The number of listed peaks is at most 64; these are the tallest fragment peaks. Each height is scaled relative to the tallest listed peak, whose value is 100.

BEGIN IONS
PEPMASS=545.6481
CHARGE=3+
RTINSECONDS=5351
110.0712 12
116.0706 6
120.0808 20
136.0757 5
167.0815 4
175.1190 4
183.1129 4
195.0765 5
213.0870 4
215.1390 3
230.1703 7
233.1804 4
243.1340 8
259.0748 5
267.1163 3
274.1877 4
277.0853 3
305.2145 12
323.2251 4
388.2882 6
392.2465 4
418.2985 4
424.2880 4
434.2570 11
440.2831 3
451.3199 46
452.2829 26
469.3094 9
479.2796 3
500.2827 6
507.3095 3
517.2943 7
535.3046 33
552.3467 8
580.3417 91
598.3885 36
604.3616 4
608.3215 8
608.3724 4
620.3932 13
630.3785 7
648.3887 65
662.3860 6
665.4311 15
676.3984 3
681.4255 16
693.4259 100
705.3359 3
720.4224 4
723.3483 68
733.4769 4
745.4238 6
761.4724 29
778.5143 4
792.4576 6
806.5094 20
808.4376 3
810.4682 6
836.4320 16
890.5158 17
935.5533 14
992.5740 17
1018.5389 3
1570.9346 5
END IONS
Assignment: [+304.2071]-ETLLEM[+15.9949]FK[+304.2071] (prob. 99%)
Modified residues: a TMTpro tag on the N-terminus, oxidation on M6 and a TMTpro tag on K8; Elemental formula: C62[13C]14H125N11[15N]4O21S; Monoisotopic mass: 1633.9246 Da; Precursor mass error: -1.3 ppm; Explained intensity: 37%; Bond coverage: 7 of 7; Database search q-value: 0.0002; Taxon: Rattus norvegicus; Residues the ladder does not order: none
Annotated peaks: y1 at 451.3199 | y2 at 598.3885 | y3 at 745.4238 | b1 at 434.2570 | b2 at 535.3046 | b3 at 648.3887 | b4 at 761.4724 | b5 at 890.5158 | y3-CH4SO at 681.4255 | y4-CH4SO at 810.4682 | b2-H2O at 517.2943 | b3-H2O at 630.3785 | a2 at 507.3095 | a3 at 620.3932 | a4 at 733.4769 | F immonium at 120.0808 | cleaved tag at 305.2145

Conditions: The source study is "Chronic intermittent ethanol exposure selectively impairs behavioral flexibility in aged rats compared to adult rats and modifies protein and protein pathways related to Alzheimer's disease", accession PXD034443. Sampled organism(s): Rattus norvegicus. Sample conditions: material: hippocampus; time: young adult (8 weeks old at start); tmt mix: ethanol gavage and water gavage rats; fraction: 6. The sample was digested using trypsin. The peptides were measured on Q Exactive HF.